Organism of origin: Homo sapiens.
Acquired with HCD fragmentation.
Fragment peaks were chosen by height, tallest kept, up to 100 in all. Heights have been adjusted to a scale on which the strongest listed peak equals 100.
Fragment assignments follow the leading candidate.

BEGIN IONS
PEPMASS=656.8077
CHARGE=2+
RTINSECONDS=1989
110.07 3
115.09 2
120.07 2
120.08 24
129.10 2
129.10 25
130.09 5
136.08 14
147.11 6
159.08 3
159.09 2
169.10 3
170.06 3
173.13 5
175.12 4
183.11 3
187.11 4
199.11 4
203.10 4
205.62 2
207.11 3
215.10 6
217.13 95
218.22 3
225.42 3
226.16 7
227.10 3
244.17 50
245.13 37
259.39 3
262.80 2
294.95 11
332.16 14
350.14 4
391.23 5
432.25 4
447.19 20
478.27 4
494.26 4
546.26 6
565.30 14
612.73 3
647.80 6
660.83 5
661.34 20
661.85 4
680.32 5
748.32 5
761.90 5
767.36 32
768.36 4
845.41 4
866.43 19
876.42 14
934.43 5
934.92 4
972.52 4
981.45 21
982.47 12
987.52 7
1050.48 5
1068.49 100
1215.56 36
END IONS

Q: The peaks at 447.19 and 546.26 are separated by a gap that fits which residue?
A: Gap of 99.07 observed, consistent with residue mass 99.07 for valine (V).

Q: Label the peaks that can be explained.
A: 147.11 y1, 244.17 y2, 391.23 y3, 478.27 y4, 565.30 y5, 680.32 y6, 767.36 y7, 866.43 y8, 981.45 y9, 1068.49 y10, 1215.56 y11, 245.13 b2, 332.16 b3, 447.19 b4, 546.26 b5, 748.32 b7, 129.10 y1-H2O, 130.09 y1-NH3, 226.16 y2-H2O, 1050.48 y10-H2O, 217.13 a2, 647.80 precursor-H2O²⁺, 169.10 int(VS-H2O), 187.11 int(VS), 215.10 int(DV), 350.14 int(FSD), 120.08 Imm-F

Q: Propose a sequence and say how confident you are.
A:
1) PFSDVSDSSFPK - 99%

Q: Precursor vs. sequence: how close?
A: The calculated m/z comes out at 656.8064, for an error of +1.9 ppm.